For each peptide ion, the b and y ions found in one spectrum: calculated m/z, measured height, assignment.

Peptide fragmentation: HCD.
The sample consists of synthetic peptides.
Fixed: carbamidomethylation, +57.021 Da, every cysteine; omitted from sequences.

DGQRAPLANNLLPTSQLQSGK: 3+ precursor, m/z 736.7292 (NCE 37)
147.113 10 y1
173.056 2 b2
204.134 6 y2
264.630 2 b5^2
291.166 19 y3
301.114 4 b3
313.156 7 b6^2
369.698 6 b7^2
405.217 11 b8^2
419.225 22 y4
457.215 13 b4
462.238 20 b9^2
473.254 19 y9^2
519.260 37 b10^2
528.253 21 b5
532.309 22 y5
575.802 24 b11^2
625.305 2 b6
660.367 5 y6
738.389 35 b7
747.400 21 y7
809.426 38 b8
848.447 18 y8
895.481 4 b17^2
923.469 35 b9
945.500 100 y9
1037.512 56 b10
1058.584 13 y10
1150.596 16 b11
1263.680 7 b12

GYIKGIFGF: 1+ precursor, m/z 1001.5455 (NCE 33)
221.092 32 b2
223.108 9 y2
334.176 34 b3
462.271 12 b4
519.293 100 b5
632.377 52 b6
668.377 68 y6
779.445 27 b7

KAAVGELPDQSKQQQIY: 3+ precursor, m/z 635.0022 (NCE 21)
182.081 45 y1
200.139 1 b2
271.176 1 b3
278.658 1 b6^2
295.165 20 y2
335.200 2 b7^2
370.245 4 b4
383.727 1 b8^2
423.224 2 y3
427.266 1 b5
441.240 2 b9^2
447.738 1 y7^2
505.269 7 b10^2
511.767 2 y8^2
548.785 4 b11^2
551.282 1 y4
556.309 8 b6
612.833 2 b12^2
617.807 9 y10^2
669.393 31 b7
674.349 1 y11^2
676.862 5 b13^2
679.341 1 y5
740.891 21 b14^2
766.446 1 b8
767.381 1 y13^2
804.921 100 b15^2
807.436 2 y6
861.463 52 b16^2
881.473 3 b9
894.468 3 y7
1009.531 2 b10
1022.527 1 y8
1096.563 1 b11
1137.553 1 y9
1224.658 1 b12
1234.606 1 y10
1352.717 1 b13

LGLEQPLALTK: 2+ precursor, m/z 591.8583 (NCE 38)
147.113 45 y1
171.113 46 b2
248.160 32 y2
284.197 21 b3
321.713 6 y6^2
361.245 19 y3
413.239 13 b4
432.282 32 y4
541.298 5 b5
545.366 5 y5
642.419 100 y6
770.477 7 y7
822.472 5 b8
899.520 20 y8
1069.625 16 y10

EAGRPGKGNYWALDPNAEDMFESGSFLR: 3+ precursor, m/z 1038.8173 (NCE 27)
175.119 6 y1
201.087 2 b2
288.203 3 y2
414.210 22 b4
435.271 3 y3
511.262 2 b5
522.303 4 y4
568.284 2 b6
579.325 9 y5
608.797 5 b11^2
644.315 18 b12^2
666.357 20 y6
696.379 8 b7
700.857 19 b13^2
758.371 100 b14^2
795.400 24 y7
800.359 49 y14^2
857.872 4 y15^2
863.918 4 b16^2
867.443 5 b9
899.437 10 b17^2
942.468 21 y8
963.958 3 b18^2
1021.472 11 b19^2
1073.508 18 y9
1188.535 23 y10
1216.586 5 b11
1287.623 6 b12
1317.578 17 y11
1388.615 11 y12
1400.707 7 b13
1502.658 5 y13
1515.734 30 b14
1599.711 40 y14
1714.738 7 y15
1827.822 3 y16

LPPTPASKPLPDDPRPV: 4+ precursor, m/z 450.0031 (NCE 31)
118.086 1 y1
211.144 16 b2
215.139 9 y2
234.650 11 y4^2
308.197 1 b3
371.240 5 y3
398.203 4 y7^2
409.245 10 b4
445.261 4 b9^2
463.589 3 y13^3
468.293 100 y4
501.803 1 b10^2
528.291 3 b15^3
577.334 2 b6
583.320 4 y5
698.347 3 y6
795.400 8 y7
1005.536 5 y9

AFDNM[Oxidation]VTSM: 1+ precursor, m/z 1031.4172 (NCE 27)
219.113 7 b2
237.090 3 y2
334.140 6 b3
338.138 3 y3
448.183 19 b4
584.242 9 y5
595.218 100 b5
694.286 43 b6
698.285 5 y6
795.334 23 b7
813.312 3 y7
882.366 10 b8
960.380 2 y8

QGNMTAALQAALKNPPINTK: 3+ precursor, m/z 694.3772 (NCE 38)
147.113 16 y1
186.087 10 b2
248.160 10 y2
300.130 9 b3
335.200 1 y6^2
362.203 16 y3
456.269 2 y8^2
475.287 2 y4
572.340 17 y5
669.393 100 y6
704.420 2 y13^2
783.436 23 y7
911.531 9 y8
1024.615 8 y9
1095.652 7 y10
1166.689 10 y11
1294.748 2 y12